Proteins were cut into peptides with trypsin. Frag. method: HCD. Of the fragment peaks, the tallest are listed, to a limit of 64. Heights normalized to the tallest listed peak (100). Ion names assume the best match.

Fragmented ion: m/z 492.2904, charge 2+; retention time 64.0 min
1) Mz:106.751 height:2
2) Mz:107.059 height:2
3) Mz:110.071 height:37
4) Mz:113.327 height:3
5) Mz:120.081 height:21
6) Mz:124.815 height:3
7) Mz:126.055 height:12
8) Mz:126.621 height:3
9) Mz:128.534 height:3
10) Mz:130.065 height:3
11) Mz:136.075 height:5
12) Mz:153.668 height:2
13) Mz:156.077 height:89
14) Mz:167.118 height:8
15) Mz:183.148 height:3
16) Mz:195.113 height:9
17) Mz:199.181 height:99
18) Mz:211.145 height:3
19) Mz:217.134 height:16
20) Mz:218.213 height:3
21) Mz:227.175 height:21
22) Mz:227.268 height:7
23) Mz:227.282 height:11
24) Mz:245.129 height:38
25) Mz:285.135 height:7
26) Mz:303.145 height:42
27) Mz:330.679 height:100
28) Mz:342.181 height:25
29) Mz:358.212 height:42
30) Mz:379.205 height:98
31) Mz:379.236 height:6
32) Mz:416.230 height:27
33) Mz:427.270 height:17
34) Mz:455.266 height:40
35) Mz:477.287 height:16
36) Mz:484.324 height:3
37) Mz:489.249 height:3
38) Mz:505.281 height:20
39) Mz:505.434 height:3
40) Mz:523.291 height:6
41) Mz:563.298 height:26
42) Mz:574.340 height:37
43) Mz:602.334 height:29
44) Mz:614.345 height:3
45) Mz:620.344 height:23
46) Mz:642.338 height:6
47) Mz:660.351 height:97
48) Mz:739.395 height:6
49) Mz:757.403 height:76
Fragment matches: y1 +H at 156.077, y2 +F at 303.145, y3 +L at 416.230, y4 +F at 563.298, y5 +P at 660.351, y5 2+ at 330.679, y6 +P at 757.403, y6 2+ at 379.205, b2 +IL at 227.175, y2-H2O at 285.135, a2 at 199.181, internal-PP-CO at 167.118, internal-LP-CO at 183.148, internal-PP at 195.113, internal-LP at 211.145, internal-PF-CO at 217.134, internal-PF at 245.129, internal-PPF at 342.181, internal-PFL at 358.212, internal-LPPF at 455.266, internal-PFLF at 505.281, internal-PPFLF at 602.334, imm. H at 110.071, imm. F at 120.081
Proposed peptide: ILPPFLFH
Conf.: confident, 99%
Other candidates: none
Modifications: none; Formula: C52H74N10O9; Monoisotopic mass: 982.5640 Da; Intensity explained: 84%; Cleavages seen: 6 of 7; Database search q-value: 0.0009; Observed mass: 982.566 Da; Peptide ends: one end was not made by the enzyme